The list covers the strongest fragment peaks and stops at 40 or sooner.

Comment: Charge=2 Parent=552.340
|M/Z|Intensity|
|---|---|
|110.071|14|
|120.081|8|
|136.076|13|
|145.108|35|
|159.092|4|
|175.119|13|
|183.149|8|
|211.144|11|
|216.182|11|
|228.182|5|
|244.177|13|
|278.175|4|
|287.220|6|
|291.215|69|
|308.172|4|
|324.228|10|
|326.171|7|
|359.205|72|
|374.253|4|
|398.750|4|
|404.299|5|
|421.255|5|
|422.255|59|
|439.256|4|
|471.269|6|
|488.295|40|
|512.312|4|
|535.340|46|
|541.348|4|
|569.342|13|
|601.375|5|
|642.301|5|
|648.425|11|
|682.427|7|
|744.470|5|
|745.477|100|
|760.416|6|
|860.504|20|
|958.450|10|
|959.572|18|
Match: (+144.10)-VDPILMK(+144.10)
Reliability: 99%
Mods: an iTRAQ 4-plex tag on the N-terminus and an iTRAQ 4-plex tag on K7 | Chemical formula: C45[13C]6H90N10[15N]2O12S | Calculated mass: 1102.6664 Da | Matched intensity: 73% | Backbone bonds with an ion: 6 of 6 | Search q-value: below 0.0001 | Protein: Beta-1,3-galactosyl-O-glycosyl-glycoprotein beta-1,6-N-acetylglucosaminyltransferase 4 (Gcnt4, E9Q649) | Protein positions: 417-423 | Protein's organism: Mus musculus
Explained peaks: whole tag at 145.108, internal PI-CO at 183.149, internal PI at 211.144, a1 at 216.182, b1 at 244.177, y1 at 291.215, internal PIL at 324.228, internal DPI at 326.171, b2 at 359.205, y2 at 422.255, internal DPIL at 439.256, y3 at 535.340, a4 at 541.348, b4 at 569.342, y4 at 648.425, b5 at 682.427, y5 at 745.477, y6 at 860.504

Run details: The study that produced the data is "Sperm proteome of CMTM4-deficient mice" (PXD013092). Biological source: Mus musculus. Experimental condition: material: sperm; itraq mix: Cmtm4 knockout and wild type. Protein digestion was performed with trypsin. Acquired on Q Exactive.